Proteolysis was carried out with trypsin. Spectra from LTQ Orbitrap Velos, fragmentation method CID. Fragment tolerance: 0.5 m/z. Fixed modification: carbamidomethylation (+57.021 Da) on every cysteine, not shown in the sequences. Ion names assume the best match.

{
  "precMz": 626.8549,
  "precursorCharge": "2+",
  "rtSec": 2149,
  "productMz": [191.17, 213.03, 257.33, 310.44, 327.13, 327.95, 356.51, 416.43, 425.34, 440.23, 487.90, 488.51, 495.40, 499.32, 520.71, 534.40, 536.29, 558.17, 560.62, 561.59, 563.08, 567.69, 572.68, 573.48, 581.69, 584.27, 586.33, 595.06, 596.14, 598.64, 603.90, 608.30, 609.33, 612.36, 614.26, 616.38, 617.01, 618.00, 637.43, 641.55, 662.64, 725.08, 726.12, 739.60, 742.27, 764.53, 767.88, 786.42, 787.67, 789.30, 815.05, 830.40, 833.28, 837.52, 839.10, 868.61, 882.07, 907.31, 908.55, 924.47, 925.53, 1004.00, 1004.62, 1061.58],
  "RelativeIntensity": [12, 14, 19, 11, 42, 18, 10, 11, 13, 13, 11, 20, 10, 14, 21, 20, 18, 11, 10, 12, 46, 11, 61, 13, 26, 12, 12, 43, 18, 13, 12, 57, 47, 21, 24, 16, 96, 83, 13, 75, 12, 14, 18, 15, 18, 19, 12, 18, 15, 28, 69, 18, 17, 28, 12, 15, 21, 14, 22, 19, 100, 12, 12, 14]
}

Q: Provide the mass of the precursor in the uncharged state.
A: 1251.695 Da, found by subtracting 1.00728 from the m/z and multiplying the difference by 2.

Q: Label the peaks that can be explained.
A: 416.43 [y4] | 584.27 [y6] | 641.55 [y7] | 327.13 [b3] | 499.32 [b5] | 612.36 [b6] | 837.52 [b9] | 908.55 [b10] | 425.34 [b4-NH3] | 1004.62 [b11-NH3] | 1061.58 [b12-NH3]

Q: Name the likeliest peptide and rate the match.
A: VLNDGLGPAALGR
Certainty: confident
Competing matches: none

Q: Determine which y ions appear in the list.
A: y4, y6 and y7.